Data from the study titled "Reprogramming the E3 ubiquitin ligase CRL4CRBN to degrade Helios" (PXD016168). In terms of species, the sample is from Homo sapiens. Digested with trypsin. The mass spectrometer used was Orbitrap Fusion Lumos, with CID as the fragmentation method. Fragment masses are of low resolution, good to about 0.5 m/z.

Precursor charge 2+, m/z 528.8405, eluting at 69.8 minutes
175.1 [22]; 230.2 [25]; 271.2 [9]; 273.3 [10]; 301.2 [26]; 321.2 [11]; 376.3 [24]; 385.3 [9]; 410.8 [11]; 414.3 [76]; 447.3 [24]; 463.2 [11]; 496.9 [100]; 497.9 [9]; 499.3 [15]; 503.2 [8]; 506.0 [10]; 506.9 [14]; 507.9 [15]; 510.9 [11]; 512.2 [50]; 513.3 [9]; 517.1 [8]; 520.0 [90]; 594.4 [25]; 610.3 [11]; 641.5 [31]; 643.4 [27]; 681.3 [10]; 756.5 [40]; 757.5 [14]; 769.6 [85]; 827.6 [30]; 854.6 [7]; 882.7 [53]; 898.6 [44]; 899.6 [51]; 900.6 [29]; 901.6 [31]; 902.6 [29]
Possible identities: {"[TMT6plex]-ALLNQLR": 0.98}
Calculated monoisotopic mass: 1055.6654 Da | Precursor error: +1.0 ppm | Matched intensity: 45% | Bonds covered: 5 of 6 | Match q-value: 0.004 | Protein's organism: Homo sapiens | Observed mass: 1055.666 Da | Residues the ladder does not order: L3-N4
Peak identities: 175.1 = y1, 643.4 = y5, 756.5 = y6, 301.2 = b1, 414.3 = b2, 641.5 = b4, 769.6 = b5, 882.7 = b6, 271.2 = y2-NH3, 273.3 = a1, 499.3 = a3, 854.6 = a6, 520.0 = prec-H2O^2, 757.5 = y6 isotope